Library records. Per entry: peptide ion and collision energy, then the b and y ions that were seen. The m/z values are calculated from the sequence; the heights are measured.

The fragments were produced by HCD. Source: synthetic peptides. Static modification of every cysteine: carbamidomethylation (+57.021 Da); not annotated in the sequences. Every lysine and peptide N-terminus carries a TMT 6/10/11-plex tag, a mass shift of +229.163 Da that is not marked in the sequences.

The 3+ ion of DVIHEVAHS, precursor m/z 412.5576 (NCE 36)
106.050/5.0 (y1+),243.109/18.0 (y2+),314.146/8.0 (y3+),340.162/3.0 (y6++),345.197/67.0 (b1+),347.708/50.0 (b4++),412.229/54.0 (b5++),413.214/7.0 (y4+),444.266/95.0 (b2+),446.238/2.0 (y8++)
461.763/10.0 (b6++),497.282/4.0 (b7++),542.257/6.0 (y5+),557.350/100.0 (b3+),679.316/3.0 (y6+),694.409/9.0 (b4+),823.451/5.0 (b5+),922.520/1.0 (b6+)

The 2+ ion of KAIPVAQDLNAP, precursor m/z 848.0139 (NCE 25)
116.071/1.0 (y1+),187.108/1.0 (y2+),301.151/1.0 (y3+),583.887/2.0 (b7++),641.400/15.0 (b8++),697.942/17.0 (b9++),754.964/43.0 (b10++),771.549/8.0 (b3+),790.482/100.0 (b11++),924.479/2.0 (y9+)
967.670/2.0 (b5+),1038.708/2.0 (b6+),1166.766/1.0 (b7+),1281.793/1.0 (b8+),1394.877/2.0 (b9+)

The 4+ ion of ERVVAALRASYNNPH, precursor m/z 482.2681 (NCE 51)
156.077/100.0 (y1+),253.130/17.0 (y2+),258.161/26.0 (b2++),307.695/2.0 (b3++),357.229/5.0 (b4++),359.213/13.0 (b1+),375.575/6.0 (b8+++),392.748/9.0 (b5++),399.254/3.0 (b9+++),428.266/31.0 (b6++)
484.808/13.0 (b7++),515.314/5.0 (b2+),520.633/2.0 (b12+++),614.382/3.0 (b3+),784.488/5.0 (b5+),855.525/7.0 (b6+)

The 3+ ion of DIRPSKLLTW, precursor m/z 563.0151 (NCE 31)
205.097/5.0 (y1+),306.145/7.0 (y2+),307.695/10.0 (b3++),345.197/41.0 (b1+),458.281/2.0 (b2+),537.331/1.0 (y7++),614.382/3.0 (b3+),615.382/1.0 (y8++),634.908/1.0 (b7++),671.924/100.0 (y9++)
691.450/4.0 (b8++),741.974/3.0 (b9++),1073.656/6.0 (y7+)

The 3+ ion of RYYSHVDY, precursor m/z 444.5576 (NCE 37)
182.081/38.0 (y1+),193.639/7.0 (b1++),275.171/5.0 (b2++),297.108/17.0 (y2+),356.703/11.0 (b3++),386.271/8.0 (b1+),400.219/52.0 (b4++),468.748/100.0 (b5++),518.282/4.0 (b6++),549.335/3.0 (b2+)
575.796/15.0 (b7++),712.398/10.0 (b3+),799.430/55.0 (b4+),936.489/8.0 (b5+)

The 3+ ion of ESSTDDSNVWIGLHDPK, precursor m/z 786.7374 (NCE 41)
359.213/8.0 (b1+),363.211/3.0 (y4++),376.276/15.0 (y1+),446.245/5.0 (b2+),473.328/100.0 (y2+),533.277/6.0 (b3+),588.355/6.0 (y3+),634.325/6.0 (b4+),725.414/3.0 (y4+),749.352/14.0 (b5+)
864.378/21.0 (b6+),895.520/2.0 (y6+),951.410/10.0 (b7+),1065.453/27.0 (b8+),1164.522/8.0 (b9+),1350.601/1.0 (b10+)

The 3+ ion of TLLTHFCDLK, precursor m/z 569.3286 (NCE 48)
331.218/59.0 (b1+),376.276/49.0 (y1+),398.250/7.0 (b5++),444.302/100.0 (b2+),489.360/44.0 (y2+),557.386/83.0 (b3+),604.387/15.0 (y3+),609.313/1.0 (b8++),658.434/49.0 (b4+),764.417/14.0 (y4+)
795.493/2.0 (b5+),911.486/7.0 (y5+)